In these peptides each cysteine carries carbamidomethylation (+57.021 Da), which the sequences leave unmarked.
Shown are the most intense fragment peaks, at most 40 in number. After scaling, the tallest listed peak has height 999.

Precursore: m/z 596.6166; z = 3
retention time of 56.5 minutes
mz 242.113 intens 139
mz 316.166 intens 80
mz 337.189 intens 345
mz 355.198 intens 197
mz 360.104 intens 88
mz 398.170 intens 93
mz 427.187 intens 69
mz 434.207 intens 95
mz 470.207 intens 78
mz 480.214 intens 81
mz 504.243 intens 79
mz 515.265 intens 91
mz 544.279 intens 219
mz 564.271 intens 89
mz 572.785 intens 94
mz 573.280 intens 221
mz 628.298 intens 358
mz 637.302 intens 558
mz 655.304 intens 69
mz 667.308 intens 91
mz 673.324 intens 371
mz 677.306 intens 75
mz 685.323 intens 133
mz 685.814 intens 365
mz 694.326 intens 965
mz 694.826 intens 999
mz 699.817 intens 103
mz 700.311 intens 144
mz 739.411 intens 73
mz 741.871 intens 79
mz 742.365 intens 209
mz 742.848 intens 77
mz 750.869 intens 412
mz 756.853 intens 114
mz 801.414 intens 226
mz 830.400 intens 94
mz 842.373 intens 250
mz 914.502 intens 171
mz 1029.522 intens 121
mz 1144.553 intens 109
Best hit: EGTLNEDDLKEYFSK
Certainty: 0.50
Other possibilities: EGTINEDDLKEYFSK 0.50
Leucine and isoleucine cannot be told apart here.
Fragment annotation (best match): y(11)^2 isotope (694.826); y(11)^2 (694.326); y(10)^2 (637.302); y(12)^2 (750.869); y(5) (673.324); y(11)-NH3^2 (685.814); y(10)-H2O^2 (628.298); y(6) (801.414); y(4) (544.279); y(12)-NH3^2 (742.365); y(7) (914.502); y(11)-H2O^2 (685.323); y(8) (1029.522); y(9) (1144.553); y(9)^2 (572.785); YFS internal (398.170); y(8)^2 (515.265); y(9)-NH3^2 (564.271); EDD internal (360.104); y(12)-H2O^2 (741.871); y(5)-H2O (655.304)

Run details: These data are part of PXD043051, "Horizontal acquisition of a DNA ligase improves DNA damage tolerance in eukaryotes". The sample comes from Adineta vaga. Sample details: material: whole animal soluble protein extract. Digestion protease: trypsin. The instrument in this experiment was timsTOF Pro.